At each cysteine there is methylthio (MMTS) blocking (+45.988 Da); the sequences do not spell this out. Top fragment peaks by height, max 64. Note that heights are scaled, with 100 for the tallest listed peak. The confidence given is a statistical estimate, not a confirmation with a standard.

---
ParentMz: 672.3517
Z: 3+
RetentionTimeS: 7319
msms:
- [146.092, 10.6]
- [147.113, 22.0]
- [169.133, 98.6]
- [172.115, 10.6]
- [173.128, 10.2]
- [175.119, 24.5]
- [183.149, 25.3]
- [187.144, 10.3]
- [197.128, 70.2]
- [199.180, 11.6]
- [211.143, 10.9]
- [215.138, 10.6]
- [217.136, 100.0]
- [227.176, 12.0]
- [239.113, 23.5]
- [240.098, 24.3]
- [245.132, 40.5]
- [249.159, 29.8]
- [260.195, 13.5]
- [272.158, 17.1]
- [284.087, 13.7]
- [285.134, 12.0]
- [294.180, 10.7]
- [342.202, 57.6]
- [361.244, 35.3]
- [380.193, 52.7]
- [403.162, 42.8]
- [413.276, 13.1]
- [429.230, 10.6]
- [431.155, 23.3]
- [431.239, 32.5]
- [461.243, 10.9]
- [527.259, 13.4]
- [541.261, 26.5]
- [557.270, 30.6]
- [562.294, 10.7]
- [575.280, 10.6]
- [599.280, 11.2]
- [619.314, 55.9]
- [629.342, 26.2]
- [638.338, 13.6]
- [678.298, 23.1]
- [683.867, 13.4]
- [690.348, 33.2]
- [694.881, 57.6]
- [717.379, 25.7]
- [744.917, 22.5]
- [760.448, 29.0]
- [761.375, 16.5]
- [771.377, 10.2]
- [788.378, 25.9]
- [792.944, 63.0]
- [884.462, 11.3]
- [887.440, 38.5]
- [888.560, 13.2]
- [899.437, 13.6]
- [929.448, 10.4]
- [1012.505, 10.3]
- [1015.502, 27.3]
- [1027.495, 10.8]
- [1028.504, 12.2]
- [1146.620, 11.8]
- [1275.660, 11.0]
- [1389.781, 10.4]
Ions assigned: y1 147.11; y2 260.20; y3 361.24; y7 760.45; y8 888.56; y10 1146.62; y11 1275.66; y11 2+ 638.34; y12 2+ 694.88; y14 2+ 792.94; b3 284.09; b4 431.16; y11-H2O 2+ 629.34; a4 403.16; int AVT 272.16; int VIE 342.20
Best hit: (pyro)-QGDFPVIEEEKTQAVTLK, 99%
PTMs: cyclisation to pyroglutamate on the N-terminus
Elemental formula: C90H143N21O31
Theoretical neutral mass: 2014.0259 Da
Error: +3.7 ppm
Share of listed intensity explained: 28%
Backbone bonds with an ion: 10 of 17
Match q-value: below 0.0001
Organism: Saccharomyces cerevisiae
Measured neutral mass: 2014.033 Da
Order not fixed by the main ion series: Q1-D3, P5-V6, T12-V15

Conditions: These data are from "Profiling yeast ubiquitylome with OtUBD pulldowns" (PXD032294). Source species: Saccharomyces cerevisiae. The study tests an affinity resin built from a high-affinity ubiquitin-binding domain (OtUBD) for enriching ubiquitylated proteins from budding yeast lysates. One experiment compares OtUBD resin with a control resin under native and denaturing lysis. A second compares OtUBD-enriched ubiquitylomes of wild-type yeast with E3 ligase deletion strains (bre1Δ, pib1Δ) by label-free quantitation. Sample details: material: whole cell lysate, affinity pulldown eluate; medium: YPD; time: mid-exponential phase. Protein digestion was performed with trypsin. Data were collected on Q Exactive.